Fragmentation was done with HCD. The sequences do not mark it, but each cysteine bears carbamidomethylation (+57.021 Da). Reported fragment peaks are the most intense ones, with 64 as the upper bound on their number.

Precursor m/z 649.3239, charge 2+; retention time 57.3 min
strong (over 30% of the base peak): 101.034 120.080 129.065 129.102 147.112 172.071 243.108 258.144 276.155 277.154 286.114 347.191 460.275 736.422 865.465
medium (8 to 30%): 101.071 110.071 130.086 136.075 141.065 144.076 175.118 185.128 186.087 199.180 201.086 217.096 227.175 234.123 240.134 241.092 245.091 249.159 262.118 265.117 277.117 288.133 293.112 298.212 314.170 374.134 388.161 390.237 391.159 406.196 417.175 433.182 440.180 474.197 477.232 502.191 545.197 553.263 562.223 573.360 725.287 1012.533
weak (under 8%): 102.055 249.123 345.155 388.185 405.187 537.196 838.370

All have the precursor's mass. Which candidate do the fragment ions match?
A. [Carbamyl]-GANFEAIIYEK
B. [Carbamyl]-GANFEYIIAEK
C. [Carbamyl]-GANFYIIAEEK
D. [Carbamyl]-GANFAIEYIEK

Option B, [Carbamyl]-GANFEYIIAEK.

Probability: 99%
Fragment annotation: y1 at 147.11; y2 at 276.16; y3 at 347.19; y4 at 460.28; y5 at 573.36; y6 at 736.42; y7 at 865.47; y8 at 1012.53; b1 at 101.03; b2 at 172.07; b3 at 286.11; b4 at 433.18; b5 at 562.22; b6 at 725.29; b7 at 838.37; y1-H2O at 129.10; y1-NH3 at 130.09; y2-H2O at 258.14; b5-NH3 at 545.20; a2 at 144.08; a4 at 405.19; internal IA at 185.13; internal AN at 186.09; internal II-CO at 199.18; internal AE at 201.09; internal II at 227.18; internal NF-CO at 234.12; internal FE-CO at 249.12; internal YI-CO at 249.16; internal NF at 262.12; internal EY-CO at 265.12; internal FE at 277.12; internal YI at 277.15; internal EY at 293.11; internal IIA at 298.21; internal IAE at 314.17; internal EYI-H2O at 388.19; internal YII at 390.24; internal NFE at 391.16; internal EYI at 406.20; internal FEY at 440.18; internal FEYI at 553.26; Imm-E at 102.06; Imm-F at 120.08; Imm-Y at 136.08